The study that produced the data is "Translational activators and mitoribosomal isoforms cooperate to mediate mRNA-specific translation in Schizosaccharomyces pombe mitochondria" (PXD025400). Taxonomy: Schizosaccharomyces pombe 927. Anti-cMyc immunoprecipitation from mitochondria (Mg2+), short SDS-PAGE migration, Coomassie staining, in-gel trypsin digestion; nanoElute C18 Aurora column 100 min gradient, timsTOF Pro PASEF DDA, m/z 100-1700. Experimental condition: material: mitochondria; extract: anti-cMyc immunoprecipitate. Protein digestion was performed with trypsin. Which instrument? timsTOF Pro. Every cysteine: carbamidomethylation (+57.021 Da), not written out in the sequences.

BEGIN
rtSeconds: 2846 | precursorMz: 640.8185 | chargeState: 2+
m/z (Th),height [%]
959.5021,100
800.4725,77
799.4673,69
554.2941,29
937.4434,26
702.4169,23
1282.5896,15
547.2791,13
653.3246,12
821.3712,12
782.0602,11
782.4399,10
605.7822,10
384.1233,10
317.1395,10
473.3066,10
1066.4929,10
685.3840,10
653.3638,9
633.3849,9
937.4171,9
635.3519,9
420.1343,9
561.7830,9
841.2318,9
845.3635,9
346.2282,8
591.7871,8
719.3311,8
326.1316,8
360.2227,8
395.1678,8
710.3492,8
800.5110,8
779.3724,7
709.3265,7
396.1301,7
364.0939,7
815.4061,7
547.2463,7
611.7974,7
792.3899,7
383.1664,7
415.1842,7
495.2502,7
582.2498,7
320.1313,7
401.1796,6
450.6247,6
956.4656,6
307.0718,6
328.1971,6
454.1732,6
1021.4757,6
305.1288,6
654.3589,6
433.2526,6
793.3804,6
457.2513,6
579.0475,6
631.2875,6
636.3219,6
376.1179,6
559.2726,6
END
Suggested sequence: ASYCPQTINVK - very strong, 99%
Mods: only the fixed ones
Molecular formula: C55H89N15O18S
Mass error: -0.5 ppm
Explained intensity: 35%
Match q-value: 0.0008
Protein: Putative zinc metalloproteinase C607.06c (SPAC607.06c, Q9US12)
Species: Schizosaccharomyces pombe
Order not fixed by the main ion series: A1-S2, Q6-T7, N9-K11
What each peak is: 360.2227 (y3); 473.3066 (y4); 702.4169 (y6); 799.4673 (y7); 959.5021 (y8); 561.7830 (y9++); 685.3840 (y6-NH3); 782.4399 (y7-NH3); 554.2941 (PQTIN internal); 653.3638 (PQTINV internal)